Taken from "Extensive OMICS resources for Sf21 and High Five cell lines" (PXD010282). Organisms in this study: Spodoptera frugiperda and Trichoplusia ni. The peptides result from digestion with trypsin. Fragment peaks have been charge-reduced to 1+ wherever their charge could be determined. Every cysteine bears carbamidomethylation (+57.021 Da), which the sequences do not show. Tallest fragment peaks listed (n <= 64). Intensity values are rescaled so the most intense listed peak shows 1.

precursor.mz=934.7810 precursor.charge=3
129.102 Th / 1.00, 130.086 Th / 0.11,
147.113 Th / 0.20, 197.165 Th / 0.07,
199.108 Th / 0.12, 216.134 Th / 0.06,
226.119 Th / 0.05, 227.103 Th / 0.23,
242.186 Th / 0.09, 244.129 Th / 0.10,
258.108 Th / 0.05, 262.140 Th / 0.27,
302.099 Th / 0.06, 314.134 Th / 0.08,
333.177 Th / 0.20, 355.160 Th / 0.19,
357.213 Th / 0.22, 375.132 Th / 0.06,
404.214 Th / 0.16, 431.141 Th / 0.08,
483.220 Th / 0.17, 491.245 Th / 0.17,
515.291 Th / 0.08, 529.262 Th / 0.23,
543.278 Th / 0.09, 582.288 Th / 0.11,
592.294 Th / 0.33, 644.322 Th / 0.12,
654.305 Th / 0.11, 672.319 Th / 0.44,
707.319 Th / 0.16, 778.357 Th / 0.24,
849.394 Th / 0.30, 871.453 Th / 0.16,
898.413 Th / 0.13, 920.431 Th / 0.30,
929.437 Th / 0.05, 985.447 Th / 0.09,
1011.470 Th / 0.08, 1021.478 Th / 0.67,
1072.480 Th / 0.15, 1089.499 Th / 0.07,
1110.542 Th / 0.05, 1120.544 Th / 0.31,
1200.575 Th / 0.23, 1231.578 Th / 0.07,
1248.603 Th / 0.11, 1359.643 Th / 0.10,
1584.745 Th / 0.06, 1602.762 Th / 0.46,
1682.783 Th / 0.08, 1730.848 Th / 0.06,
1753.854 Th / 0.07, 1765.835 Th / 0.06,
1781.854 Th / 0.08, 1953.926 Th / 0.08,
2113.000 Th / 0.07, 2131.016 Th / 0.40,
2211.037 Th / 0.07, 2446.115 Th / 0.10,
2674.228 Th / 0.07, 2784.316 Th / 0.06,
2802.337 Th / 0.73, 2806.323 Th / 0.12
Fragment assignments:
y1 +K: 147.113
y2 +D: 262.140
y3 +A: 333.177
y4 +A: 404.214
y5 +S: 491.245
y6 +T: 592.294
y7 +D: 707.319
y8 +A: 778.357
y9 +A: 849.394
y10 +A: 920.431
y11 +T: 1021.478
y12 +V: 1120.544
y13 +Q: 1248.603
y16 +PEQ: 1602.762
y17 +K: 1730.848
y21: 2131.016
y24 +GEE: 2446.115
y26 +LD: 2674.228
b2 +KL: 242.186
b3 +D: 357.213
b5 +GE: 543.278
b6 +E: 672.319
b8 +PE: 898.413
b9 +S: 985.447
b10 +S: 1072.480
b11 +K: 1200.575
b15: 1682.783
b16 +V: 1781.854
b18 +TA: 1953.926
b21 +AAD: 2211.037
y1-H2O: 129.102
y1-NH3: 130.086
y2-H2O: 244.129
y13-NH3: 1231.578
y14-NH3: 1359.643
y16-H2O: 1584.745
y21-H2O: 2113.000
b4-NH3^2: 199.108
b6-H2O: 654.305
a6: 644.322
a16: 1753.854
precursor: 2802.337
internal SK: 216.134
internal EP: 227.103
internal EQ: 258.108
internal DGE: 302.099
internal PES: 314.134
internal PEQ: 355.160
internal DGEE: 431.141
internal PEQQ: 483.220
internal PESSK: 529.262
internal PEQQV: 582.288
Proposed peptide: KLDGEEPESSKPEQQVTAAADTSAADK
Conf.: 0.99
Modified residues: none
Theoretical neutral mass: 2801.3203 Da
Intensity explained: 92%
Order not shown by the fragments: G4-E5, P7-E8, P12-Q14